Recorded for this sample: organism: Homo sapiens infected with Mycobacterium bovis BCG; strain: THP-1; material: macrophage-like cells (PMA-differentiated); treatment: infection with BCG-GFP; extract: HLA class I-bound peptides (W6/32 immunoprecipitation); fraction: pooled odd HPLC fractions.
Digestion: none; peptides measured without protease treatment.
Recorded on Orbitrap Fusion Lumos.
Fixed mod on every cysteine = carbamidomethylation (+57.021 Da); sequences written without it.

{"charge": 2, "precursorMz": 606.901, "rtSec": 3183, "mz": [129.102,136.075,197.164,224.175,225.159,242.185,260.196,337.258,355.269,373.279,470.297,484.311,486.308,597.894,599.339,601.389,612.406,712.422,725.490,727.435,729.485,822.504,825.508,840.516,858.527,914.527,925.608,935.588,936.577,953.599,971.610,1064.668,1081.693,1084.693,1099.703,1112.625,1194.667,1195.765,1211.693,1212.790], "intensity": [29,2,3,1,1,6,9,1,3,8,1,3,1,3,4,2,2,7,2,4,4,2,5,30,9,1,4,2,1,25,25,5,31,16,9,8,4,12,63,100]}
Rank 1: KLIEKLDIKL
Posterior probability: 99%
Modifications: none
Molecular formula: C57H105N13O15
Bonds covered: 9 of 9
Observed mass: 1211.787 Da
Fragment annotation: parent+ 1212.79 | b(9)+ 1081.69 | b(7)+ 840.52 | b(8)+ 953.60 | y(8)+ 971.61 | y(9)+ 1084.69 | y(2)+ 260.20 | y(7)+ 858.53 | y(3)+ 373.28 | b(2)+ 242.19 | b(9)-NH3+ 1064.67 | a(8)+ 925.61 | y(6)+ 729.49 | b(3)+ 355.27 | b(4)+ 484.31 | parent-H2O++ 597.89 | b(5)+ 612.41 | b(7)-H2O+ 822.50 | b(6)+ 725.49 | y(5)+ 601.39 | b(8)-H2O+ 935.59 | y(4)-H2O+ 470.30 | b(8)-NH3+ 936.58 | y(8)++ 486.31 | b(2)-H2O+ 224.18 | b(2)-NH3+ 225.16 | b(3)-H2O+ 337.26